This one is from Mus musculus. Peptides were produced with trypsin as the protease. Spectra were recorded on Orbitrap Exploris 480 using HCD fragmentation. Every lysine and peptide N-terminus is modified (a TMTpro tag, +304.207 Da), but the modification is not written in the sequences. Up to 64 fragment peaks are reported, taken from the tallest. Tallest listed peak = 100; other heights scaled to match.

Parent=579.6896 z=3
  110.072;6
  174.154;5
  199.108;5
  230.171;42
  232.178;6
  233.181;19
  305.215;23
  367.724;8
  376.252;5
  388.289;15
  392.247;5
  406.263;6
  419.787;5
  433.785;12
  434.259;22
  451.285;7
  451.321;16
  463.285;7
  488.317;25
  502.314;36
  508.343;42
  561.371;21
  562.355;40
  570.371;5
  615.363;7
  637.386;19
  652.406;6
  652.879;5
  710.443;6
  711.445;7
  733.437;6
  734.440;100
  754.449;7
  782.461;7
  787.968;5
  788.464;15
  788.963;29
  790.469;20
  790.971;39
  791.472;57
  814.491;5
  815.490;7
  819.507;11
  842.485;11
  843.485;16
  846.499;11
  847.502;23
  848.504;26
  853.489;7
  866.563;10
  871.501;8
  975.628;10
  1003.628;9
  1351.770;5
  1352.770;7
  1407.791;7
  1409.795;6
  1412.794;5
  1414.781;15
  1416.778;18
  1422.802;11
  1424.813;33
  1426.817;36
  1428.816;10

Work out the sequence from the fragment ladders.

The precursor appears at m/z 579.6896 with charge 3+; its neutral mass is 1736.047 Da.

The y-ion series, read from the C-terminus, with a start of 19.018 (water plus a proton):
y1 451.321: +432.303 = K(+304.21)
y2 508.343: +57.022 = G
y3 637.386: +129.043 = E
y4 734.440: +97.054 = P
y5 871.501: +137.061 = H
Step from the final y ion to the whole peptide (MH+): 865.55 = a gap consistent with E + K(+304.21), after taking off the terminal +304.21

The b ladder begins at 1.007 (a proton) and is read from the N-terminus:
b1 434.259: +433.252 = E with the terminal +304.21
b2 866.563: +432.304 = K(+304.21)
b3 1003.628: +137.065 = H

Assigned peptide EKHPEGK, theoretical mass 1736.040 Da.

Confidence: 0.99
Fragment annotation: imm(H) at 110.072, intact tag at 305.215, y4++ at 367.724, a1 at 406.263, b2++ at 433.785, b1 at 434.259, y1 at 451.321, b3++ at 502.314, y2 at 508.343, b5++ at 615.363, y3 at 637.386, y6++ at 652.406, y4 at 734.440, y5-H2O at 853.489, b2 at 866.563, y5 at 871.501, a3 at 975.628, b3 at 1003.628